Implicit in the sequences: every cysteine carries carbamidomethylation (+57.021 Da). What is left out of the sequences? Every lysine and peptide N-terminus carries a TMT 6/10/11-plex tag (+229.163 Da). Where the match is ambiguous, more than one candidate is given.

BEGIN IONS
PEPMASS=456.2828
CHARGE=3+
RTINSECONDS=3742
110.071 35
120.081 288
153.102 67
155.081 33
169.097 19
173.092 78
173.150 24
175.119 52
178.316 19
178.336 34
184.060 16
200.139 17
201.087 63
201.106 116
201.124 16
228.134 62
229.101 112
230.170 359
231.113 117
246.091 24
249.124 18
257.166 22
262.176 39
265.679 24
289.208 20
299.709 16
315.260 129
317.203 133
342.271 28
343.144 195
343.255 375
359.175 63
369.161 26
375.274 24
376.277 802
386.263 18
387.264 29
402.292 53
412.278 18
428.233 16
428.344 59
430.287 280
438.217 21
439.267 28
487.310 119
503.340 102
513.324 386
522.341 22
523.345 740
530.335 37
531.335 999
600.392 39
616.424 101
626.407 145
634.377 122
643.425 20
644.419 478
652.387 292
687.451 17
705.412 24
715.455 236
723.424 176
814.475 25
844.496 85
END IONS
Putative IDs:
1. SLTIAEFK | 99%
Chemical formula: C58[13C]8H109N11[15N]2O17
Monoisotopic mass: 1365.8273 Da
Precursor error: -0.6 ppm
Explained intensity: 74%
Backbone bonds with an ion: 7 of 7
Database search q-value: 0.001
Taxon: Homo sapiens
Neutral mass: 1365.827 Da
Order taken from the database: none
Peak identities: {"531.335": "b3", "376.277": "y1", "523.345": "y2", "644.419": "b4", "513.324": "b3-H2O", "230.170": "intact tag", "652.387": "y3", "120.081": "Imm-F", "430.287": "b2", "715.455": "b5", "723.424": "y4", "626.407": "b4-H2O", "317.203": "b1", "634.377": "y3-H2O", "503.340": "a3", "616.424": "a4", "844.496": "b6", "173.092": "int(AE-CO)", "201.087": "int(AE)", "402.292": "a2", "262.176": "y2^2+", "705.412": "y4-H2O", "289.208": "a1", "412.278": "b2-H2O"}

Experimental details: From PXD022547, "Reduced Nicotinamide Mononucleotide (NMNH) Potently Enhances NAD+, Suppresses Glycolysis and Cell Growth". Organism: Homo sapiens. Digested with trypsin. Which instrument and fragmentation? Orbitrap Fusion Lumos and HCD.